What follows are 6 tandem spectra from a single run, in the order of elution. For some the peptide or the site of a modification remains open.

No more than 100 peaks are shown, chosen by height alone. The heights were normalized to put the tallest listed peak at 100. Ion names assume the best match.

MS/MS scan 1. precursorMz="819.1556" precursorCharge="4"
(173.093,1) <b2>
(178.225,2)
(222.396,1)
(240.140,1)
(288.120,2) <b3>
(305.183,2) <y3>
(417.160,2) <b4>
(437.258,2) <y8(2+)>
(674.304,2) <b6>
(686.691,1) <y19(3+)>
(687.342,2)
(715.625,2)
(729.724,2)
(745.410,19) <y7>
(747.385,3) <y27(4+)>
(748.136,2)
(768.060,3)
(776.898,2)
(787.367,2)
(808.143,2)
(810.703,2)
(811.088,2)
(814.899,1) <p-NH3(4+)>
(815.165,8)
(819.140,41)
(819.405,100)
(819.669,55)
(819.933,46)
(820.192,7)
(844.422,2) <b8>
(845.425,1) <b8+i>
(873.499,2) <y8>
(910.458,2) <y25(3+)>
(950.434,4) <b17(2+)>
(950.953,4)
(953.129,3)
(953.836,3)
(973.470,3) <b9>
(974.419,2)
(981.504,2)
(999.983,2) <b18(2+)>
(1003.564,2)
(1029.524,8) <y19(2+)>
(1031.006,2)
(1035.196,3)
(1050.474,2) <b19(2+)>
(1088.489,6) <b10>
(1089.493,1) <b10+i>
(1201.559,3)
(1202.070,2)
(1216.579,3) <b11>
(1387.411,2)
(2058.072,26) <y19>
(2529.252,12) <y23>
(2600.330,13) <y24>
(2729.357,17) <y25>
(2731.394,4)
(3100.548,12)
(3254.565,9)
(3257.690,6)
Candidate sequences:
* TADEKEAVEDKPNQTQDVTTAEKPTLESAK (high, 90%)
PTMs: none; Monoisotopic mass: 3272.5896 Da; Matched intensity: 29%; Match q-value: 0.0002; Organism: Drosophila melanogaster

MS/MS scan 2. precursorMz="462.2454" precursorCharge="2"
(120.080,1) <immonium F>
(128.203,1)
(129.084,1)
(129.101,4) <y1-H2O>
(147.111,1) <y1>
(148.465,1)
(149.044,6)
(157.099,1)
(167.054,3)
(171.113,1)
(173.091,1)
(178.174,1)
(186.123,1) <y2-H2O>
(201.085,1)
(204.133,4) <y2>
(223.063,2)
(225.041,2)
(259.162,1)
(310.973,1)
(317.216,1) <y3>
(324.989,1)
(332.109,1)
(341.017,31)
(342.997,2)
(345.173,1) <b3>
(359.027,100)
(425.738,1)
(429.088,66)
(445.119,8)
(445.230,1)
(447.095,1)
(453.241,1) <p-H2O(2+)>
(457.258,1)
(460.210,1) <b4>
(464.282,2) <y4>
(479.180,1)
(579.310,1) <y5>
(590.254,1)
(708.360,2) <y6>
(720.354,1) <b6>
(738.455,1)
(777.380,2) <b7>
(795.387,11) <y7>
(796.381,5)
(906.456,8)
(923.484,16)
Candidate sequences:
* KSEDFLGK (high, 90%)
PTMs: none; Monoisotopic mass: 922.4760 Da; Matched intensity: 11%; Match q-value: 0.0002; Organism: Drosophila melanogaster

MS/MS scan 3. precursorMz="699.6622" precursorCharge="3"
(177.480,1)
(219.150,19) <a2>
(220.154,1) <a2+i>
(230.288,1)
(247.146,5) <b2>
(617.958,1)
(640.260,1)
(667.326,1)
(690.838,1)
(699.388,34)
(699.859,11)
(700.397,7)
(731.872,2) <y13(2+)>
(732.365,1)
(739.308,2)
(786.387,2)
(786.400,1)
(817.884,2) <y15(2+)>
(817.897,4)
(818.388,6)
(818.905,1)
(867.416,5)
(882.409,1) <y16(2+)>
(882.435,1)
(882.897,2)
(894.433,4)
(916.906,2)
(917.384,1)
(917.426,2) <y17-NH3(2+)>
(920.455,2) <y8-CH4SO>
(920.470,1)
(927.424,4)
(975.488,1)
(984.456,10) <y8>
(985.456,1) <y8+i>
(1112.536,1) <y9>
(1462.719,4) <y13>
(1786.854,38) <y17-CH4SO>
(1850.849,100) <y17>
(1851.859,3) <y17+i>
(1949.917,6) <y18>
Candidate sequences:
* FVSEGDGGHVKPTTFTM(+15.99)RD (high, 90%)
PTMs: oxidation on M17; Monoisotopic mass: 2095.9633 Da; Matched intensity: 68%; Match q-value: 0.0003; Organism: Drosophila melanogaster

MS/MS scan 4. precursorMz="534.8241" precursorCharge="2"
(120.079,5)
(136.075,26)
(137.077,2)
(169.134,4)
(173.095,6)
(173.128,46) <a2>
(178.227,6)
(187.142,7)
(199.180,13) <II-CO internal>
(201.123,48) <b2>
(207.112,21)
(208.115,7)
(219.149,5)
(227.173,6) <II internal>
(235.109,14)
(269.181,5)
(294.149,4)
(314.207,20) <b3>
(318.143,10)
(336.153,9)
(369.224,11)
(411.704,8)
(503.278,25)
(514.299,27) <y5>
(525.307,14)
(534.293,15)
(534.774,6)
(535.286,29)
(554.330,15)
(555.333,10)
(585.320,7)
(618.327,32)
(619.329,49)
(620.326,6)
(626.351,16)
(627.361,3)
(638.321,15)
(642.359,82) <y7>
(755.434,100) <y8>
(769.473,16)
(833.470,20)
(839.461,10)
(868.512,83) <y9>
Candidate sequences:
* TVIIGAPNVGK (high, 90%)
PTMs: none; Monoisotopic mass: 1067.6339 Da; Matched intensity: 49%; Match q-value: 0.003; Organism: Drosophila melanogaster

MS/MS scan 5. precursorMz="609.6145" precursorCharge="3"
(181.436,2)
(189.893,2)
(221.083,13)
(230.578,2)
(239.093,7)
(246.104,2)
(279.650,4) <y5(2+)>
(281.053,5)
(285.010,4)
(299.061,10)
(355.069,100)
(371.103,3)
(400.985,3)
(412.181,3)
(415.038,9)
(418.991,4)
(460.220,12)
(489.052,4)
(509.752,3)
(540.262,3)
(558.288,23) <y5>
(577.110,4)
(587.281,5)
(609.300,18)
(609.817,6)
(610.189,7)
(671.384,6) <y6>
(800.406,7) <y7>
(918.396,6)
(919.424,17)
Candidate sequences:
* EM(+15.99)KM(+15.99)DVNFEIPDAQK (low, 60%)

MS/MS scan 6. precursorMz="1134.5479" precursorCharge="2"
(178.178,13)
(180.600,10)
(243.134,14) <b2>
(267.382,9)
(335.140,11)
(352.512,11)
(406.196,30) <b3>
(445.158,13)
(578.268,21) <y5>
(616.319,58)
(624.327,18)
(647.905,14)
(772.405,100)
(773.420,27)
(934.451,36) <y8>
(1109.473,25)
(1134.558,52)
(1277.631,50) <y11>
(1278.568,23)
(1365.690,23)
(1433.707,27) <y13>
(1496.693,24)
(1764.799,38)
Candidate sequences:
* ELYVSENGVETIENLSENTK (high, 90%)
PTMs: none; Monoisotopic mass: 2267.0805 Da; Matched intensity: 28%; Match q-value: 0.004; Organism: Drosophila melanogaster

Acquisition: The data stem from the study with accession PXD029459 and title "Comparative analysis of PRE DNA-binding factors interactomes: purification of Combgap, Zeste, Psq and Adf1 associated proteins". Derived from Drosophila melanogaster. Conditions of this sample: strain: S2 cells; material: nuclear extract; extract: immunoprecipitation eluate. Protein digestion was performed with trypsin. Instrument for these spectra: Orbitrap Fusion Lumos.